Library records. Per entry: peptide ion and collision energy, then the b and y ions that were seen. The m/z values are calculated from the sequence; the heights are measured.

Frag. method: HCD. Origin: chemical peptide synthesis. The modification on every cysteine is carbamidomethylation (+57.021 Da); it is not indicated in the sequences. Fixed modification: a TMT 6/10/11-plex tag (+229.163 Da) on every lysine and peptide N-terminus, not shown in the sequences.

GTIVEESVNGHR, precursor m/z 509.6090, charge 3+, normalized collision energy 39
175.119  32 [y1],
287.192  5 [b1],
291.659  2 [y5^2],
312.178  5 [y2],
335.175  3 [y6^2],
369.199  15 [y3],
388.239  40 [b2],
483.242  46 [y4],
501.323  100 [b3],
582.311  17 [y5],
600.392  54 [b4],
669.343  34 [y6],
729.434  31 [b5],
798.385  20 [y7],
858.477  12 [b6],
927.428  17 [y8],
945.509  4 [b7]

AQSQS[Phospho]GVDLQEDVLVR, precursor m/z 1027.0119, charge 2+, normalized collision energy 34
175.119  87 [y1],
274.187  11 [y2],
301.207  56 [b1],
387.271  16 [y3],
429.266  53 [b2],
486.340  100 [y4],
516.298  26 [b3],
601.367  23 [y5],
644.357  32 [b4],
858.468  8 [y7],
971.552  66 [y8],
1086.579  11 [y9],
1242.669  20 [y11]

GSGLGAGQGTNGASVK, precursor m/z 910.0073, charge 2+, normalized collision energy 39
287.192  22 [b1],
374.224  19 [b2],
376.276  100 [y1],
431.245  43 [b3],
475.344  28 [y2],
544.329  39 [b4],
562.376  45 [y3],
601.351  48 [b5],
633.413  11 [y4],
672.388  38 [b6],
690.435  28 [y5],
729.409  21 [b7],
804.478  22 [y6],
857.468  29 [b8],
905.525  11 [y7],
914.489  13 [b9],
962.547  22 [y8],
1015.537  9 [b10],
1090.605  3 [y9],
1129.580  14 [b11],
1147.627  13 [y10],
1186.601  8 [b12],
1257.639  11 [b13],
1275.685  12 [y12],
1344.671  11 [b14],
1388.770  3 [y13],
1443.739  4 [b15],
1445.791  3 [y14]

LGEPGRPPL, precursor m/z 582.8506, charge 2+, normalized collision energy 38
229.155  44 [y2],
326.207  100 [y3],
343.254  28 [b1],
400.276  12 [b2],
420.250  77 [b6^2],
468.777  4 [b7^2],
482.309  2 [y4],
517.303  2 [b8^2],
529.318  84 [b3],
539.330  2 [y5],
626.371  2 [b4],
636.383  54 [y6],
683.393  14 [b5],
765.425  2 [y7],
822.447  56 [y8],
839.494  11 [b6],
936.546  5 [b7]